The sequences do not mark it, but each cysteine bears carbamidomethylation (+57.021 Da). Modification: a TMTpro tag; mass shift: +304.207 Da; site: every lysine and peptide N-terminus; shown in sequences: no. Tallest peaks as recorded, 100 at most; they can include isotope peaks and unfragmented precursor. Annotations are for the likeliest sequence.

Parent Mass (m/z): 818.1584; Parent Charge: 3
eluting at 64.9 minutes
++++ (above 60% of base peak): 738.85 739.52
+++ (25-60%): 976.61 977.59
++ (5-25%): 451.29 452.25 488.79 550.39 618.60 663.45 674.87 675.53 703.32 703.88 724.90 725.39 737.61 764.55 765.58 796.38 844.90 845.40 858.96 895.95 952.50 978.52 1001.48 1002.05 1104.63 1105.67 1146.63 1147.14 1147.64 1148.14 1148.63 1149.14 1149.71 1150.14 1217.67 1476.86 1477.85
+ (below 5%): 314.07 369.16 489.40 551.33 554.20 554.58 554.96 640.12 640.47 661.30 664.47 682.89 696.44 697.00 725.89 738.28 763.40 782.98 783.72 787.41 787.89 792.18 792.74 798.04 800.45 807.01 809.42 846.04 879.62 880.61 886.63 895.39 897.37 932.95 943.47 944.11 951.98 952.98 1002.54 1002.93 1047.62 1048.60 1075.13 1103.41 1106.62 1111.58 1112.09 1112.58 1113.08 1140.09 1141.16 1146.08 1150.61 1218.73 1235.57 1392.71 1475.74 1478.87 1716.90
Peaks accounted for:
m/z 451.29: y1
m/z 550.39: y2
m/z 663.45: y3
m/z 764.55: y4
m/z 976.61: y6
m/z 488.79: y6(2+)
m/z 1047.62: y7
m/z 1104.63: y8
m/z 737.61: b1
m/z 618.60: b6(2+)
m/z 674.87: b7(2+)
m/z 703.32: b8(2+)
m/z 1476.86: b9
m/z 738.85: b9(2+)
m/z 787.41: b10(2+)
m/z 845.40: b11(2+)
m/z 952.50: b13(2+)
m/z 1002.05: b14(2+)
m/z 452.25: y1 iso1
m/z 551.33: y2 iso1
m/z 664.47: y3 iso1
m/z 765.58: y4 iso1
m/z 977.59: y6 iso1
Matches:
1) KPSGEQLGAPDTLVK (confident)
Modified residues: only the fixed ones | Elemental formula: C91[13C]21H189N21[15N]6O32 | Precursor mass error: +0.6 ppm | Backbone bonds with an ion: 10 of 14 | Species: Streptomyces formicae | Observed mass: 2451.453 Da

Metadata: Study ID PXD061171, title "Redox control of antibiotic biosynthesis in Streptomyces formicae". Organism of origin: Streptomyces formicae. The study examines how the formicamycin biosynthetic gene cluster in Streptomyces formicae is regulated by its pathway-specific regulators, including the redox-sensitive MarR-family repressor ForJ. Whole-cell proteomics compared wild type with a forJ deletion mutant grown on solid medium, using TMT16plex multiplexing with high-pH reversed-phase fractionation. Sample details: material: whole-cell biomass; medium: SFM agar; time: 5 days growth. Digestion protease: trypsin. Run on Orbitrap Eclipse, fragmented with CID. Fragment tolerance: 0.5 m/z.